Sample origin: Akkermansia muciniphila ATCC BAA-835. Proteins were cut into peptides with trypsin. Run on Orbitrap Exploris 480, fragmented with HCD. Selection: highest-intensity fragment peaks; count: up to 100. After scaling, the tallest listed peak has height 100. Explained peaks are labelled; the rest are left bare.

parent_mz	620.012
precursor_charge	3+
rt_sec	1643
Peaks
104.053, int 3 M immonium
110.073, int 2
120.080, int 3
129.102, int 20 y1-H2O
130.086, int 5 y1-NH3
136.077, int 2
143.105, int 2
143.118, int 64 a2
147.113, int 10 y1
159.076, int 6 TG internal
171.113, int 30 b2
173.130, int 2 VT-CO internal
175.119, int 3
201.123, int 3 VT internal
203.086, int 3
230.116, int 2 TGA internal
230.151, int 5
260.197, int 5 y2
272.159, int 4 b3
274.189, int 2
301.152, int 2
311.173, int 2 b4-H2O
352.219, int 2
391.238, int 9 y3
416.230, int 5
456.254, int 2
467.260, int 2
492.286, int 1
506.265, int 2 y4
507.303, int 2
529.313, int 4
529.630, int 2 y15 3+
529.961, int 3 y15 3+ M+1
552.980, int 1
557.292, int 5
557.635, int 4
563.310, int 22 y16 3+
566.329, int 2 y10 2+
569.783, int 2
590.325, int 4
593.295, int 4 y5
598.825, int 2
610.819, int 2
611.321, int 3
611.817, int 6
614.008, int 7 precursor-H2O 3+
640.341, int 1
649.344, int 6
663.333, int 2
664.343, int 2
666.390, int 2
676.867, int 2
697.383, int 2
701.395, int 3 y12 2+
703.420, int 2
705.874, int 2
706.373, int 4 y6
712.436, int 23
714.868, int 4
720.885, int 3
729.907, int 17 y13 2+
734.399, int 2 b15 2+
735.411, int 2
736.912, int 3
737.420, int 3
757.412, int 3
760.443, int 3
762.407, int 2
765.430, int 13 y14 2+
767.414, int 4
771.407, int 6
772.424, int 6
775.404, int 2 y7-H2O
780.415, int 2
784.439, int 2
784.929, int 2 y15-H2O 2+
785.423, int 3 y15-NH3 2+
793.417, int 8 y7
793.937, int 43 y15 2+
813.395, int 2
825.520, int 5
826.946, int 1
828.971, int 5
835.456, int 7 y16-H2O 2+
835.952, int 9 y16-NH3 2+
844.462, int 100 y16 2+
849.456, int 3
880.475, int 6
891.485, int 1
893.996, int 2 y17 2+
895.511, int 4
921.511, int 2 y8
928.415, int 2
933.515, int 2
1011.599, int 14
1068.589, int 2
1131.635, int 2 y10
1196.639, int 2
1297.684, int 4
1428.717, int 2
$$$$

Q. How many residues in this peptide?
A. It contains 18 residues.

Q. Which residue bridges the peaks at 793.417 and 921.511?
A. A difference of 128.094 is observed; it matches lysine (K), residue mass 128.095.

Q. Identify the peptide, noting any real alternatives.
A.
#1 AVTGAGNRPLKSLSDMLK | 99%